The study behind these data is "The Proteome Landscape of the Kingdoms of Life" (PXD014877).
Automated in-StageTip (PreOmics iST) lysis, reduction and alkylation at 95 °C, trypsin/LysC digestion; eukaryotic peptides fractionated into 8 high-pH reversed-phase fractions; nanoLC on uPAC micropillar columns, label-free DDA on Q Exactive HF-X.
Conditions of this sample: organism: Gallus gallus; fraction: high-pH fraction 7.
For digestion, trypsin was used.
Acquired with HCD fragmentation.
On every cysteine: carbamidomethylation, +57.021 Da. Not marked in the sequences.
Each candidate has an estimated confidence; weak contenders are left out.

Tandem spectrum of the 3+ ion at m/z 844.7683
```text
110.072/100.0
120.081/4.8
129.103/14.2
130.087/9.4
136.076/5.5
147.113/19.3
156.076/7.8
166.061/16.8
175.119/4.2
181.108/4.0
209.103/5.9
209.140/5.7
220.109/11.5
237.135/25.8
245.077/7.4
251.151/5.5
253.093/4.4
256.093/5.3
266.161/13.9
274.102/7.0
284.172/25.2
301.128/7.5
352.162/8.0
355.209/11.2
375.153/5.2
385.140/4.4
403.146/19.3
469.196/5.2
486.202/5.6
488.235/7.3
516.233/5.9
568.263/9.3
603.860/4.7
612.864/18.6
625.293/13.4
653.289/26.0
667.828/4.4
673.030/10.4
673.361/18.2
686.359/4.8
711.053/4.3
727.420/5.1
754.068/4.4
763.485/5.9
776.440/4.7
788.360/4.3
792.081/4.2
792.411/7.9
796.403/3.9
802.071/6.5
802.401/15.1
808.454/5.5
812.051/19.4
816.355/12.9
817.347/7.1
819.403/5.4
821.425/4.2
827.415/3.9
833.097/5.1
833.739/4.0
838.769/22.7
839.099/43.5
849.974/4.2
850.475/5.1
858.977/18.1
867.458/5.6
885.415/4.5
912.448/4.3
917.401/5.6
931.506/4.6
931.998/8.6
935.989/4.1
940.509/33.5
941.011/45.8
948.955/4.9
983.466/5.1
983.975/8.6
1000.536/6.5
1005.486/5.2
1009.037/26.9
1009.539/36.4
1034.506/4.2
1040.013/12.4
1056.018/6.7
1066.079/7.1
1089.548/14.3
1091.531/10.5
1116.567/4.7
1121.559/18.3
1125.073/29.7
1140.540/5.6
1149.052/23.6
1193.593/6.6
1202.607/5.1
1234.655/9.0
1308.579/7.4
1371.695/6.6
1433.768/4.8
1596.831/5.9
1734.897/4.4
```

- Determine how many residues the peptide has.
  Length: 22 residues.

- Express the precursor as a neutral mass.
  Computed: 2531.283 Da. Method: (m/z − 1.00728) × 3.

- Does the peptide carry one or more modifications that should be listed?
  No modifications to list.

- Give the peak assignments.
  147.113 is y1 +K, 284.172 is y2 +H, 355.209 is y3 +A, 763.485 is y7, 612.864 is y11(2+), 808.454 is y14(2+) +YLD, 858.977 is y15(2+) +T, 940.509 is y16(2+) +Y, 1009.037 is y17(2+) +H, 792.081 is y20(3+) +DEL, 274.102 is b3 +ASD, 403.146 is b4 +E, 516.233 is b5 +L, 653.289 is b6 +H, 816.355 is b7 +Y, 917.401 is b8 +T, 1308.579 is b11 +YLD, 885.415 is b15(2+), 983.466 is b17(2+) +PV, 1040.013 is b18(2+) +I, 1089.548 is b19(2+) +V, 1125.073 is b20(2+) +A, 1193.593 is b21(2+) +H, 129.103 is y1-H2O, 130.087 is y1-NH3, 266.161 is y2-H2O, 603.860 is y11-H2O(2+), 849.974 is y15-H2O(2+), 931.506 is y16-H2O(2+), 931.998 is y16-NH3(2+), 1000.536 is y17-NH3(2+), 256.093 is b3-H2O, 385.140 is b4-H2O, 375.153 is a4, 488.235 is a5, 625.293 is a6, 788.360 is a7, 838.769 is prec-H2O(3+), 839.099 is prec-NH3(3+), 181.108 is int. AH-CO, 209.103 is int. AH, 245.077 is int. DE, 251.151 is int. LH, 301.128 is int. HY, 110.072 is H immonium, 120.081 is F immonium, 136.076 is Y immonium, 792.411 is y20(3+)+i, 850.475 is y15-H2O(2+)+i, 941.011 is y16(2+)+i, 983.975 is b17(2+)+i, 1009.539 is y17(2+)+i

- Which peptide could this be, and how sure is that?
  ASDELHYTYLDTFGRPVIVAHK, 99%